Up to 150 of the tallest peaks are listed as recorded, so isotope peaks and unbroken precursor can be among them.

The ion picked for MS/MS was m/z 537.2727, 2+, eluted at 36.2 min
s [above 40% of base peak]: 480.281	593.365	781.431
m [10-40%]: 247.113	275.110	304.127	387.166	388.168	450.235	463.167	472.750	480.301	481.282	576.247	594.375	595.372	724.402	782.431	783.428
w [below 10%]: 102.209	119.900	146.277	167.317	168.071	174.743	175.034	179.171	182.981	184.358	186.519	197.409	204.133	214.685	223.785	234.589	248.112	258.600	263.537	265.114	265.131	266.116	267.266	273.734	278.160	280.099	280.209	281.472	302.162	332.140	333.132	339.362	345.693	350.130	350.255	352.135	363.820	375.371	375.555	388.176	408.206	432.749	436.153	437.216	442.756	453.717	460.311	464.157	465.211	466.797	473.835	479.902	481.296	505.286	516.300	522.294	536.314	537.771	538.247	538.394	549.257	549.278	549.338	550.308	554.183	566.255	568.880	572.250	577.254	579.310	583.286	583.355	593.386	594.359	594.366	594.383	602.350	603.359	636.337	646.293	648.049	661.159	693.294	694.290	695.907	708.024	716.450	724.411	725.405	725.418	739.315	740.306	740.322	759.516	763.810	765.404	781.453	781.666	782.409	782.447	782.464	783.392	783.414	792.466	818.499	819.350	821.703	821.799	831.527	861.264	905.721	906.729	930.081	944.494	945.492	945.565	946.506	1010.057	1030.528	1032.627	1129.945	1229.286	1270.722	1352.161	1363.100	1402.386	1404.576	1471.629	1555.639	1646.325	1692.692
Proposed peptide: EYGMIYLGK (prob. 99%)
Mods: none | Monoisotopic mass: 1072.5263 Da | Mass error: +4.2 ppm | Explained intensity: 42% | Backbone bonds with an ion: 6 of 8 | Protein's organism: Homo sapiens | Stretches of unproven order: Y6-L7, G8-K9
Annotation:
- y_2, 204.133
- a_2, 265.114
- b_3, 350.130
- YGM internal, 352.135
- b_4-H2O, 463.167
- y_8^2+, 472.750
- y_4, 480.281
- y_4 M+1, 481.282
- b_5-H2O, 576.247
- b_5-H2O M+1, 577.254
- y_5, 593.365
- y_5 M+1, 594.366
- y_6, 724.402
- y_6 M+1, 725.405
- b_6-H2O, 739.315
- b_6-H2O M+1, 740.322
- y_7, 781.431
- y_8, 944.494

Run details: Organism of origin: Homo sapiens. Sample conditions: strain: HEK293T; material: cell lysate; extract: TiO2 phosphopeptide enrichment. The proteins underwent trypsin digestion.